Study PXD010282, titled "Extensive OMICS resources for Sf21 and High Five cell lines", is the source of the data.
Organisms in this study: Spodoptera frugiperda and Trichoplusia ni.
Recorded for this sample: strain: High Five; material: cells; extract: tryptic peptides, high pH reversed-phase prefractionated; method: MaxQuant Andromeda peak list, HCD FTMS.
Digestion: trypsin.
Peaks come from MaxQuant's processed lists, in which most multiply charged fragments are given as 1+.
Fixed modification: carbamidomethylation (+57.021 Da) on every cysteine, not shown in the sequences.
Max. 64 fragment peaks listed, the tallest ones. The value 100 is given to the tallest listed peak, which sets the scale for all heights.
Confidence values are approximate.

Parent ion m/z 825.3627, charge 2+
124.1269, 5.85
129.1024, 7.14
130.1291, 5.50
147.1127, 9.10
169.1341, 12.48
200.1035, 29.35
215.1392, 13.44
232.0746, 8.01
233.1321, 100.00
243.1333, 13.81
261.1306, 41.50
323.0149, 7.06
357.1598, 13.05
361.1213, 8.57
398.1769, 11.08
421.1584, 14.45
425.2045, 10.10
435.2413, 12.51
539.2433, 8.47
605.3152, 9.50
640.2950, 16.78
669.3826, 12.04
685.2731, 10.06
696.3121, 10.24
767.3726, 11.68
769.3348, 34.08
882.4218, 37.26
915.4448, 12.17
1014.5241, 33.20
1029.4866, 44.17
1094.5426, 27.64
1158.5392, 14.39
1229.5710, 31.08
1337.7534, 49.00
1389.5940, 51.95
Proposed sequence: M(ox)LCAEFLETNYDK
How sure: high
Runners-up: none
Mods: oxidation on M1 | Formula: C71H108N16O25S2 | Monoisotopic mass: 1648.7113 Da | Bonds covered: 10 of 12 | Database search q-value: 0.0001 | Source protein: Protein Mo25 (LOC118273722, A0A2H1W183) | Organism: Spodoptera frugiperda | Measured neutral mass: 1648.711 Da | Order not shown by the fragments: M1-L2, Y11-D12
Identified fragments: [(147.1127, "y1 +K"), (425.2045, "y3 +YD"), (539.2433, "y4 +N"), (640.2950, "y5 +T"), (769.3348, "y6 +E"), (882.4218, "y7 +L"), (1029.4866, "y8 +F"), (1158.5392, "y9 +E"), (1229.5710, "y10 +A"), (1389.5940, "y11 +C"), (261.1306, "b2 +M(ox)L"), (421.1584, "b3 +C"), (129.1024, "y1-H2O"), (357.1598, "b3-CH4SO"), (233.1321, "a2"), (215.1392, "LE-CO internal"), (232.0746, "CA internal"), (243.1333, "LE internal"), (361.1213, "CAE internal")]